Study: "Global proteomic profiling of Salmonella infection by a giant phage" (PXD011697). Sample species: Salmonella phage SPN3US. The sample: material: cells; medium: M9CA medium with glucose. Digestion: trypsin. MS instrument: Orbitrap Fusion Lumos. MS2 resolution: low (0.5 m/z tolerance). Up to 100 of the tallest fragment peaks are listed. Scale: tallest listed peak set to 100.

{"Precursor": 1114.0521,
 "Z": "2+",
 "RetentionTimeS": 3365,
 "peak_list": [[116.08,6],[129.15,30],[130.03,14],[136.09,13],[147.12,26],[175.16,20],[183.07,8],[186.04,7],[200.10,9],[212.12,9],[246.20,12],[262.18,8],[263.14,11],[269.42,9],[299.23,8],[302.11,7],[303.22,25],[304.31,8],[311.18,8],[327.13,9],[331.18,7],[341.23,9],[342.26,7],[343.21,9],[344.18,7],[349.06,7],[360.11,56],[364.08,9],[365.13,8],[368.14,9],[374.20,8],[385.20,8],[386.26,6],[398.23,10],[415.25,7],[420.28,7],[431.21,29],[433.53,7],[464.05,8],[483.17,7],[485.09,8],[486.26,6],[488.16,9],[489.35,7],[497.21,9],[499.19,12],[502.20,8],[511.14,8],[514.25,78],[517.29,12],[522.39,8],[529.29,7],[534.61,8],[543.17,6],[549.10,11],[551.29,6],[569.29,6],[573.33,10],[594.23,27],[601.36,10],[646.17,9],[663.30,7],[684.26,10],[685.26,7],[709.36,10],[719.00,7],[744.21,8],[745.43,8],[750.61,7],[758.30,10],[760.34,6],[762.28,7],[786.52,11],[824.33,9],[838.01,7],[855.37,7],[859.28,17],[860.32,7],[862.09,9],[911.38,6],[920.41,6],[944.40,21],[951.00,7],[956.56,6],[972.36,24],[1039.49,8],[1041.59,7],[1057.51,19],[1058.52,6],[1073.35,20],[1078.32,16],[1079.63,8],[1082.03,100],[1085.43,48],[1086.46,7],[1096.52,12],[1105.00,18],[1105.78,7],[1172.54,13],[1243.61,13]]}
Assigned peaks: 147.12 y1+ +K; 246.20 y2+ +V; 303.22 y3+ +G; 360.11 y4+ +G; 431.21 y5+ +A; 594.23 y6+ +Y; 709.36 y7+ +D; 517.29 b4+; 745.43 b6+ +NN; 859.28 b7+ +N; 972.36 b8+ +I; 1085.43 b9+ +I; 1172.54 b10+ +S; 1243.61 b11+ +A; 343.21 y4-NH3+; 499.19 b4-H2O+; 129.15 a1+; 944.40 a8+; 1057.51 a9+; 1105.00 parent-H2O++; 136.09 immonium Y; 860.32 b7+ iso1; 1086.46 b9+ iso1
Suggested sequence: RFNVNNNIISAQM(ox)DYAGGVK
Confidence: high
Not ruled out: none
Calculated monoisotopic mass: 2226.0852 Da
Precursor error: +2.0 ppm
Intensity explained: 36%
Bonds covered: 14 of 19
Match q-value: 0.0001
Residues the ladder does not order: R1-V4, Q12-M13